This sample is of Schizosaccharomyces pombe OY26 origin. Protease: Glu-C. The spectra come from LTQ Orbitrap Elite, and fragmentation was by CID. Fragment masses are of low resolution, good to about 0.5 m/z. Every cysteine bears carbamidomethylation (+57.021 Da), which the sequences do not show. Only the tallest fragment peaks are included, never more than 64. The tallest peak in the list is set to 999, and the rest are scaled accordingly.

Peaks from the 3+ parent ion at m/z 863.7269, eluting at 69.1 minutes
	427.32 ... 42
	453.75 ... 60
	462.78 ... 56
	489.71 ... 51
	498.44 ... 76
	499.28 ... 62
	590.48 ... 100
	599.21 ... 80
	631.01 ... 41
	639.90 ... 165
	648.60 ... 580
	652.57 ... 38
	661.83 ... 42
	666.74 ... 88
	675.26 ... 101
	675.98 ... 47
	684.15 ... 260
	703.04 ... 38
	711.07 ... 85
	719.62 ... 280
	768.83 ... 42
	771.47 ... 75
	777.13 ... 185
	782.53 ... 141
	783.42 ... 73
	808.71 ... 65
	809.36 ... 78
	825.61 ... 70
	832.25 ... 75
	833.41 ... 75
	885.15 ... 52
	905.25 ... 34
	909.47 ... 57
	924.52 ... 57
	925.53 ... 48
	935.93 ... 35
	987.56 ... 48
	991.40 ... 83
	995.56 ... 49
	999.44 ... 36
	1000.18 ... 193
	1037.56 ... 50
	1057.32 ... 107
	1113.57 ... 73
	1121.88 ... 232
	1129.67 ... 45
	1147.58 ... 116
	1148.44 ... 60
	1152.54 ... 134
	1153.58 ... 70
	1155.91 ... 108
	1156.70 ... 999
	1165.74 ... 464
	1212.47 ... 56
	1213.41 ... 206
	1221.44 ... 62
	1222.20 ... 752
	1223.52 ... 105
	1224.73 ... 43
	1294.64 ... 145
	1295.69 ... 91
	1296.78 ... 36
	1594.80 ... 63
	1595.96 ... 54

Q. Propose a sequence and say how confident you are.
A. NRNNPSVAAASNVAADQSTEDESIE (confidence 99%)

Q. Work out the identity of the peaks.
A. {"427.32": "b(8)++", "462.78": "b(9)++", "498.44": "b(10)++", "599.21": "b(12)++", "648.60": "b(13)++", "675.26": "b(14)-H2O++ or b(14)-NH3++", "684.15": "b(14)++", "719.62": "b(15)++", "777.13": "b(16)++", "782.53": "b(7)", "783.42": "b(7) M+1", "909.47": "y(8)", "924.52": "b(9)", "995.56": "b(10)", "1037.56": "y(9)", "1057.32": "b(21)++", "1121.88": "b(22)++", "1152.54": "y(10)", "1153.58": "y(10) M+1", "1223.52": "y(11)", "1294.64": "y(12)", "1594.80": "y(15)", "1595.96": "y(15) M+1"}